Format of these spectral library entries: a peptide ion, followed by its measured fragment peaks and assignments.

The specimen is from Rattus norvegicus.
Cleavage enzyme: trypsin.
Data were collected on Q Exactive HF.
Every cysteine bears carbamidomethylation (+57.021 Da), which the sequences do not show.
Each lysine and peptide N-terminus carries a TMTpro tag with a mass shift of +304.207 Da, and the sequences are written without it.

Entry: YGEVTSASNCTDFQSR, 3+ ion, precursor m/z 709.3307
110.071	5	?
159.076	6	internal-SA
171.076	8	?
175.119	11	y1
183.113	7	internal-VT-H2O
187.071	8	internal-GE
201.123	6	internal-VT
262.151	10	y2
323.225	9	?
390.210	9	y3
440.283	28	a1
525.300	28	b2
537.277	36	y4
608.337	5	?
626.347	18	a3
652.304	15	y5
654.342	100	b3
680.357	4	?
706.337	5	?
723.363	4	?
725.418	11	a4
753.352	30	y6
753.411	27	b4
794.400	7	?
836.447	5	b5-H2O
854.458	14	b5
913.383	15	y7
914.385	19	?
923.480	6	b6-H2O
1010.399	7	y8-NH3
1027.425	32	y8
1097.436	11	y9-NH3
1114.458	66	y9
1168.473	7	y10-NH3
1185.495	26	y10
1255.509	9	y11-NH3
1272.527	29	y11
1354.694	4	?
1356.558	7	y12-NH3
1374.576	17	?
Posterior probability: 99%

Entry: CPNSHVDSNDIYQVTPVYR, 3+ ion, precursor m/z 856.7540
110.071	69	H immonium
138.055	11	?
175.119	15	y1
246.156	12	?
323.225	10	?
465.245	26	b1
517.276	9	y4-NH3
534.303	26	y4
635.351	23	y5
676.340	21	b3
734.419	23	y6
735.377	8	a4
745.362	15	b4-H2O
763.372	63	b4
862.477	31	y7
872.436	44	a5
882.419	17	b5-H2O
900.431	51	b5
999.499	22	b6
1025.541	64	y8
1114.526	37	b7
1138.625	32	y9
1201.557	9	b8
1253.652	18	y10
1315.599	9	b9
1367.695	14	y11
1412.606	21	b10-H2O
1430.627	100	b10
1454.727	31	y12
1515.716	9	a11
1543.712	22	b11
1551.714	23	?
1555.716	9	?
1569.753	56	y13
1668.822	24	y14
1706.772	9	b12
2104.006	8	y18
2411.117	8	?
2566.237	20	?
3113.441	8	?
Posterior probability: 99%

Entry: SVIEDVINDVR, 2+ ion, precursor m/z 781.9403
110.071	3	?
120.081	3	?
136.076	2	?
158.092	2	y1-NH3
175.119	12	y1
230.170	5	?
233.180	2	?
257.161	3	y2-NH3
274.187	58	y2
305.214	4	tag ion
323.225	4	?
392.246	7	b1
451.320	4	?
491.315	7	b2
604.398	6	b3
637.399	5	?
715.409	25	y6
733.441	4	b4
772.933	3	precursor-H2O++
830.434	7	y7
848.467	23	b5
927.489	3	?
947.536	12	b6
959.479	4	y8
1060.620	5	b7
1072.564	5	y9
1134.572	4	?
1171.632	5	y10
1258.665	4	?
1289.691	13	b9
1330.699	3	?
1333.708	5	?
1384.710	7	?
1387.725	9	?
1390.729	6	?
1401.733	53	?
1406.749	91	?
1430.729	2	?
1433.739	7	?
1562.870	100	precursor
Posterior probability: 99%

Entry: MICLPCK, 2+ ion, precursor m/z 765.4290
110.071	4	?
230.170	15	?
232.177	3	?
233.180	6	?
305.214	15	tag ion
323.227	4	?
388.288	6	?
408.260	11	a1
436.255	36	b1
451.320	21	y1
521.345	6	a2
547.267	3	?
548.267	7	?
549.339	21	b2
551.279	4	?
553.283	6	?
611.351	7	y2
618.361	7	?
645.425	7	?
681.374	11	a3
708.404	100	y3
709.368	52	b3
731.445	7	?
794.458	17	a4
821.488	15	y4
822.453	47	b4
981.518	18	y5
1079.536	4	b6
1094.603	14	y6
1160.694	3	?
1217.728	4	?
1225.642	5	?
1245.728	4	?
1297.679	5	?
1300.689	5	?
1346.775	4	?
1368.712	62	?
1372.724	18	?
1374.730	49	?
1529.849	75	precursor
Posterior probability: 99%

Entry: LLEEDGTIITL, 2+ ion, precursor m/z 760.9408
120.081	6	?
136.076	4	?
141.066	3	?
159.092	9	?
175.119	3	?
187.144	12	?
199.180	3	?
215.139	18	y2-H2O
233.149	23	y2
245.077	4	internal-ED
256.093	9	?
305.214	4	tag ion
328.223	5	y3-H2O
356.109	3	?
367.125	4	?
390.303	3	a1
418.298	27	b1
451.320	4	?
531.382	36	b2
660.425	52	b3
771.458	4	b4-H2O
789.468	40	b4
886.489	3	b5-H2O
904.494	16	b5
905.497	17	b5 13C
961.515	14	b6
962.519	19	?
998.546	3	?
1016.558	10	?
1018.535	17	?
1026.542	7	?
1034.569	17	a7
1044.553	100	b7-H2O
1062.564	89	b7
1129.643	9	?
1131.622	3	?
1147.653	5	a8
1157.637	14	b8-H2O
1175.648	18	b8
1336.797	3	?
Posterior probability: 99%